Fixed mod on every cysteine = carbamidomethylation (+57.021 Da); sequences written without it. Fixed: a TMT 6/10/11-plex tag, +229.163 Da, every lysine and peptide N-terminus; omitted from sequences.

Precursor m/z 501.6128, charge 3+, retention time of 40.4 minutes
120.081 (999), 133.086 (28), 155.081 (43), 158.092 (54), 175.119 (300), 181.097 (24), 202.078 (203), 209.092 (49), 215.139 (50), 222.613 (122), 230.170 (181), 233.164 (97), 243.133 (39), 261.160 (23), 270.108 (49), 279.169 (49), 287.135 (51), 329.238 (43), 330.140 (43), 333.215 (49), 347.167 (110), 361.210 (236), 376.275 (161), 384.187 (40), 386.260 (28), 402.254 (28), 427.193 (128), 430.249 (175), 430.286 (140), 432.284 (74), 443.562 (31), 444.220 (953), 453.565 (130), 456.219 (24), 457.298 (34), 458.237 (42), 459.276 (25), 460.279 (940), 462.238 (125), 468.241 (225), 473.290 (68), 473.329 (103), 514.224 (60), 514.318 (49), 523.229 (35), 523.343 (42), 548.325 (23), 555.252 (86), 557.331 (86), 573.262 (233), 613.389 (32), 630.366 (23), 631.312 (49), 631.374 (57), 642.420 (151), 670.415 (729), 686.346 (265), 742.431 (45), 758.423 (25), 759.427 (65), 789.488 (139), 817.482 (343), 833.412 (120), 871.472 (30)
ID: MVPLFIEPGDR - 0.99
PTMs: only the fixed ones
Elemental formula: C66[13C]4H112N15[15N]O18S
Precursor error: -0.0 ppm
Explained intensity: 74%
Bond coverage: 9 of 10
Observed mass: 1501.817 Da
Residues the ladder does not order: G9-D10
Peaks accounted for:
* 175.12 = y(1)
* 347.17 = y(3)
* 444.22 = y(4)
* 222.61 = y(4) 2+
* 573.26 = y(5)
* 287.14 = y(5) 2+
* 686.35 = y(6)
* 833.41 = y(7)
* 361.21 = b(1)
* 460.28 = b(2)
* 557.33 = b(3)
* 670.42 = b(4)
* 817.48 = b(5)
* 158.09 = y(1)-NH3
* 330.14 = y(3)-NH3
* 427.19 = y(4)-NH3
* 555.25 = y(5)-H2O
* 333.22 = a(1)
* 432.28 = a(2)
* 642.42 = a(4)
* 789.49 = a(5)
* 155.08 = internal PG
* 215.14 = internal IE-CO
* 233.16 = internal LF-CO
* 243.13 = internal IE
* 261.16 = internal LF
* 270.11 = internal PGD
* 120.08 = immonium F
* 230.17 = whole tag

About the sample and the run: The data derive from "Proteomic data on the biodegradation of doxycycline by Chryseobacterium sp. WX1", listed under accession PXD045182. Sample: Chryseobacterium sp. P567. Recorded for this sample: strain: WX1; material: cells; time: 24 h; medium: doxycycline degradation medium. Enzyme used for proteolysis: trypsin. The mass spectrometer used was Orbitrap Exploris 480, with HCD as the fragmentation method.